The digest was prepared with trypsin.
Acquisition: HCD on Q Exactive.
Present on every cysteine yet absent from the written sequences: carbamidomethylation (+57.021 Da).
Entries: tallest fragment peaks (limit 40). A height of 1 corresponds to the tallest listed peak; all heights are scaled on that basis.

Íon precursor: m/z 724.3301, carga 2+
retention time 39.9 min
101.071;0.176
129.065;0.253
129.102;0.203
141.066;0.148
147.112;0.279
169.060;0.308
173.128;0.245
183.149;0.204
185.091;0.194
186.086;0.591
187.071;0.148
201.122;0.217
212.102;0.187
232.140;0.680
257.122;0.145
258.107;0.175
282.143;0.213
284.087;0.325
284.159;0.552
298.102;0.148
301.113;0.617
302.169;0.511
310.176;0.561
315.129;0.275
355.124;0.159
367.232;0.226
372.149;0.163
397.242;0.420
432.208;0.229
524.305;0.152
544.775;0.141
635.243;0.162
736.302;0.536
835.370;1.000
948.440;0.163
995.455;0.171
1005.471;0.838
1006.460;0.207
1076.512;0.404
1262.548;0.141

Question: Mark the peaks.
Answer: 101.07 [Q immonium] | 129.07 [int(AG)] | 169.06 [b2-17] | 173.13 [int(VT-28)] | 186.09 [b2] | 187.07 [int(DA)] | 201.12 [int(VT)] | 232.14 [y2] | 258.11 [int(DAA)] | 284.09 [b3-17] | 301.11 [b3] | 315.13 [int(QDA)] | 355.12 [b4-17] | 372.15 [b4] | 736.30 [y6] | 835.37 [y7] | 1005.47 [y9] | 1076.51 [y10]

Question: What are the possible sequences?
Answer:
1) GQDAAGIVTCQDGR [very high]